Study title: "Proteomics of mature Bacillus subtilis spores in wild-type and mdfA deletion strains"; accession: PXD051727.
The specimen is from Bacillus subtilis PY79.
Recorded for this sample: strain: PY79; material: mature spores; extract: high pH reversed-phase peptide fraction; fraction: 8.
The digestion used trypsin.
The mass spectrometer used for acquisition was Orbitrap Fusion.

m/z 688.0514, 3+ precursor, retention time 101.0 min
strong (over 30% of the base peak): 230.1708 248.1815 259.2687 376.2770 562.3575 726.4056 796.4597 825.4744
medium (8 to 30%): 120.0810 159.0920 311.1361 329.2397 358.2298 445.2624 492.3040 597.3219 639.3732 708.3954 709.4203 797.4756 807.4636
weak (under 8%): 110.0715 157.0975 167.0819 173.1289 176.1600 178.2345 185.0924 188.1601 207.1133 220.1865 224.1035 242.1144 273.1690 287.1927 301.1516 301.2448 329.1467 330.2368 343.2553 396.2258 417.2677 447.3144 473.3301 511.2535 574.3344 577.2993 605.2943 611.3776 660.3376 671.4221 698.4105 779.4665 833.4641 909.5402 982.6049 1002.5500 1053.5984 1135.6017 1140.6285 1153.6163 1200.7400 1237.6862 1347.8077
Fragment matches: y1 376.2770, y2 562.3575, y3 709.4203, y4 796.4597, y5 909.5402, y7 1053.5984, y8 1140.6285, y9 1237.6862, b1 329.2397, b2 492.3040, b3 639.3732, b4 726.4056, b5 825.4744, b9 1153.6163, y2-NH3²⁺ 273.1690, b4-H2O 708.3954, b5-H2O 807.4636, b9-H2O 1135.6017, a1 301.2448, a3 611.3776, a4 698.4105, a5 797.4756, int(PS-CO) 157.0975, int(PS-H2O) 167.0819, int(PS) 185.0924, int(PSG-H2O) 224.1035, int(PSG) 242.1144, int(PSGS) 329.1467, imm(F) 120.0810, imm(W) 159.0920, tag ion 230.1708
Potential peptides:
#1 [+229.1629]-VYFSVPSGSLSFWK[+229.1629], probability 0.99
Modified residues: a TMT 6/10/11-plex tag on the N-terminus and a TMT 6/10/11-plex tag on K14; Theoretical neutral mass: 2061.1341 Da; Precursor mass error: -0.8 ppm; Bond coverage: 12 of 13; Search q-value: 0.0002; From protein: Putative ring-cleaving dioxygenase MhqE (mhqE, O34543); Observed mass: 2061.132 Da; Order not fixed by the main ion series: G8-S9